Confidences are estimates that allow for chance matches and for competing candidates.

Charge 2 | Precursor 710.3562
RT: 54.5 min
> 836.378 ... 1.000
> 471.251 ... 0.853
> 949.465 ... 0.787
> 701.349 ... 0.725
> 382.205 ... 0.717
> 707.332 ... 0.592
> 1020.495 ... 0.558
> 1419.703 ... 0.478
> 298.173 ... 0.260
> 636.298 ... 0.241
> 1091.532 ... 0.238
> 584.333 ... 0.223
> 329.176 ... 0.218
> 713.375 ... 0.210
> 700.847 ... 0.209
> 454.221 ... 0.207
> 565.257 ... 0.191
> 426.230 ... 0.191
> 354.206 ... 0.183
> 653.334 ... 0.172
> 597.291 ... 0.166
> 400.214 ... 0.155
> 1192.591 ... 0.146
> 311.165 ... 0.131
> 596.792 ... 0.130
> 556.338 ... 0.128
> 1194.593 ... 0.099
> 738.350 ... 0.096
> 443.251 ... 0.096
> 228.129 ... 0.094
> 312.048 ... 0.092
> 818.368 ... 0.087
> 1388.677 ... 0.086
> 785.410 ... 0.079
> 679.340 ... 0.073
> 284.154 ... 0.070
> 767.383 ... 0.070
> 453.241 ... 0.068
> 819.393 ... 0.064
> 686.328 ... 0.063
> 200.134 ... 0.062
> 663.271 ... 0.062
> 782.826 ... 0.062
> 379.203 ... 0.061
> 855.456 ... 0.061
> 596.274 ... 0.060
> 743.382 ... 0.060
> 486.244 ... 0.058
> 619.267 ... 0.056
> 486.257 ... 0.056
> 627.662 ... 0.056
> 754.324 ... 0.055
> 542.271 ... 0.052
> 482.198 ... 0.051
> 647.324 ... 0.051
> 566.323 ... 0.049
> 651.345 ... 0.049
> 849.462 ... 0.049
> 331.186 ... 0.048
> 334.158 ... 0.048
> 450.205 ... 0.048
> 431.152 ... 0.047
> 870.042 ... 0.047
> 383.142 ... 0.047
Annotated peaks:
y3 379.203
y5 565.257
y6 636.298
y7 707.332
y8 836.378
y9 949.465
y10 1020.495
y11 1091.532
y12 1192.591
y12++ 596.792
y13++ 653.334
b2 228.129
b3 329.176
b4 400.214
b5 471.251
b6 584.333
b7 713.375
b9 855.456
y6-NH3 619.267
y8-H2O 818.368
b3-H2O 311.165
b4-H2O 382.205
b5-H2O 453.241
b6-H2O 566.323
a2 200.134
a6 556.338
precursor-H2O++ 701.349
precursor 1419.703
y12++ 13C 597.291
Sequences that fit:
1) (+57.02)-GLTAAIEAADAMTK, moderate, 65%

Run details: Enzyme used for proteolysis: trypsin.